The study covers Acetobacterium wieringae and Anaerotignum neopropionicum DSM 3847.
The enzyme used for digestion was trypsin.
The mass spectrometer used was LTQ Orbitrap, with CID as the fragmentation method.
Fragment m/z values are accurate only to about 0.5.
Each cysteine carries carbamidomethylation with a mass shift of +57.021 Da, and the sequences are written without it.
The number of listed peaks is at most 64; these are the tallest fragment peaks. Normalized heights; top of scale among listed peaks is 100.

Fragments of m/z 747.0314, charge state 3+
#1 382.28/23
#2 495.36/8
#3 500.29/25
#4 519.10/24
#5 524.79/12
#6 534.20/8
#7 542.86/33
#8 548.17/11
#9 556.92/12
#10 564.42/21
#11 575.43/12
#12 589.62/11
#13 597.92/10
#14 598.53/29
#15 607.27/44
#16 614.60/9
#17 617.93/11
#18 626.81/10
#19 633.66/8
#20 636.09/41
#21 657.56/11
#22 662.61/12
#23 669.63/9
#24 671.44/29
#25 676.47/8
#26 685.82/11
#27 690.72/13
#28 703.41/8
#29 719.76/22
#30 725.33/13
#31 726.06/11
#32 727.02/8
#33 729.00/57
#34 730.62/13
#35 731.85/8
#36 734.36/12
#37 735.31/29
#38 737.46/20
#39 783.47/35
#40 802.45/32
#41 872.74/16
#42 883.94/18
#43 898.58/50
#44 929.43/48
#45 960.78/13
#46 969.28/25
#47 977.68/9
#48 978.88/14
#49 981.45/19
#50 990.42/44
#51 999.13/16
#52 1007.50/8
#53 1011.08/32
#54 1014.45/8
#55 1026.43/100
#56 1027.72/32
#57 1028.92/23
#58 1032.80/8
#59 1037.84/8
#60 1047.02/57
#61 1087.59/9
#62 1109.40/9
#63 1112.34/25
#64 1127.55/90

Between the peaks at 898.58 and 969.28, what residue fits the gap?
The interval measures 70.70 and matches alanine (A), residue mass 71.04.

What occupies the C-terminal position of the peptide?
It is lysine (K).

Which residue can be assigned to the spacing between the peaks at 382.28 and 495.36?
The gap is 113.08, which matches leucine or isoleucine (L/I), residue mass 113.08.

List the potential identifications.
{"M[Oxidation]AYINKM[Oxidation]DITGADFYNVLK": "very high, 99%"}

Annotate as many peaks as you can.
[(382.28, "b3"), (495.36, "b4"), (500.29, "b8^2+"), (556.92, "b9^2+"), (564.42, "y10^2+"), (607.27, "b10^2+"), (636.09, "b11^2+ or y5"), (671.44, "b12^2+"), (729.00, "b13^2+"), (737.46, "b6"), (783.47, "y6"), (802.45, "b14^2+"), (872.74, "y15^2+"), (883.94, "b15^2+"), (898.58, "y7"), (929.43, "y16^2+"), (969.28, "y8"), (981.45, "b8-18 or b17-18^2+"), (990.42, "b17^2+"), (1011.08, "y17^2+"), (1026.43, "y9"), (1047.02, "b18^2+ or y18^2+"), (1112.34, "b9"), (1127.55, "y10")]

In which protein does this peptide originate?
Elongation factor G (fusA_2, A0A1F2PEN7, Acetobacterium wieringae), residues 131 to 149.

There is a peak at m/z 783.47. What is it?
Identity of m/z 783.47: y6 - the last 6 residues (FYNVLK), charge 1+.